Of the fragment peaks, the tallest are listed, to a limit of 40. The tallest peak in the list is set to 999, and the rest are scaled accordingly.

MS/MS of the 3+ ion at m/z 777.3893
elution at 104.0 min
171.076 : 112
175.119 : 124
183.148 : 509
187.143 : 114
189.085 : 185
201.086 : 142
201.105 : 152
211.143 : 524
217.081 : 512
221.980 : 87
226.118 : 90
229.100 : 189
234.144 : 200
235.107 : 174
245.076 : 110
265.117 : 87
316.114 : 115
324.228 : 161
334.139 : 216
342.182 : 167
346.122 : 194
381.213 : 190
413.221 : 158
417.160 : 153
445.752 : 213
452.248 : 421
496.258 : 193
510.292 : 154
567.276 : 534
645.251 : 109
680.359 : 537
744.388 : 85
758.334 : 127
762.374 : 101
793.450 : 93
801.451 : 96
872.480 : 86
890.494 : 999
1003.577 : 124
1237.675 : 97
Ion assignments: 234.144 -> y2, 381.213 -> y3, 452.248 -> y4, 567.276 -> y5, 680.359 -> y6, 793.450 -> y7, 890.494 -> y8, 445.752 -> y8 2+, 1003.577 -> y9, 1237.675 -> y11, 217.081 -> b2, 346.122 -> b3, 417.160 -> b4, 645.251 -> b6, 758.334 -> b7, 872.480 -> y8-H2O, 189.085 -> a2, 183.148 -> int(LP-CO), 201.086 -> int(EA), 201.105 -> int(PM-CO), 211.143 -> int(LP), 229.100 -> int(PM), 235.107 -> int(SF), 245.076 -> int(DE), 265.117 -> int(TY), 316.114 -> int(DEA), 324.228 -> int(LPI), 334.139 -> int(N[Deamidated]AF), 342.182 -> int(PML), 413.221 -> int(APML), 510.292 -> int(PIIN[Deamidated]A)
Candidate sequences:
- TDEAPMLATYSFLPIIN[Deamidated]AFSK	high
Elemental formula: C108H164N22O33S; Calculated monoisotopic mass: 2329.1552 Da; Intensity explained: 88%; Protein: Isocitrate dehydrogenase [NADP] (idh, A0A0K2G8E9); Location: 12-32; Species: Nitrospira moscoviensis; Order taken from the database: T1-D2, P5-M6, A8-Y10, S11-F12, S20-K21

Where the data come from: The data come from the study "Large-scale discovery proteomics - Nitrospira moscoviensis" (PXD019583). The sample material stems from Nitrospira moscoviensis. Sample conditions: run type: fraction series; strain: M-1; genome: NZ_CP011801.1; material: cells; medium: NOB mineral salts medium with nitrite; setting: membrane bioreactor, steady state; extract: soluble protein fraction, high pH reversed-phase fractionated; fraction: high pH fraction 7. Enzymatic digestion was performed using trypsin. Tandem mass spectra were obtained on Q Exactive.